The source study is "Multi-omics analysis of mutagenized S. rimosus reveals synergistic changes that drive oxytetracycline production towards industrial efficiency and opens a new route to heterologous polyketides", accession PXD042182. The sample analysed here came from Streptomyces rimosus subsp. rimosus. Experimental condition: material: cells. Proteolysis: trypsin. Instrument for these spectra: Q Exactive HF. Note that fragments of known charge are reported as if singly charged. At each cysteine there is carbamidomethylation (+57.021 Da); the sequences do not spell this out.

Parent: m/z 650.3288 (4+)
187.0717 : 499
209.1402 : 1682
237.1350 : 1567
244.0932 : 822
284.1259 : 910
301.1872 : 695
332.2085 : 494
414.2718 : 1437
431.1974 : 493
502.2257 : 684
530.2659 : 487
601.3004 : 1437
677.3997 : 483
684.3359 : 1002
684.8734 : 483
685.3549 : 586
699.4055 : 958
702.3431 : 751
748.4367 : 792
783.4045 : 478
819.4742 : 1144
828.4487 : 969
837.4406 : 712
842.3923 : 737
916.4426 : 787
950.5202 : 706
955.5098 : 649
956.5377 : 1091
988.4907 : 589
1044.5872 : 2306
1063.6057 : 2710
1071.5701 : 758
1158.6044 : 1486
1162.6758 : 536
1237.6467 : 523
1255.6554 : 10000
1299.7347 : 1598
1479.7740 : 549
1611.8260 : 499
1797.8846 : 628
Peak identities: 187.0717 = internal-AD; 244.0932 = internal-DQ; 284.1259 = internal-PAD; 301.1872 = y(3); 414.2718 = y(4); 502.2257 = b(5); 530.2659 = internal-PADFV; 601.3004 = b(6); 684.3359 = b(7)-H2O; 684.8734 = y(13)²⁺; 699.4055 = y(7); 702.3431 = b(7); 783.4045 = b(8)-H2O; 828.4487 = y(8); 916.4426 = b(9); 956.5377 = y(9); 1071.5701 = y(10); 1158.6044 = y(11); 1237.6467 = y(12)-H2O; 1255.6554 = y(12); 1479.7740 = y(14)-NH3; 1611.8260 = y(15); 1797.8846 = y(17)
Matches:
* APADFVTVDADQIPSDKEGLDIGPK (0.99)
Modified residues: none
Elemental formula: C114H180N28O41
Calculated mass: 2597.2861 Da
Mass error: +0.0 ppm
Share of listed intensity explained: 61%
Backbone bonds with an ion: 15 of 24
Residues whose order the peaks leave open: A1-F5, D11-Q12, G19-D21, G23-K25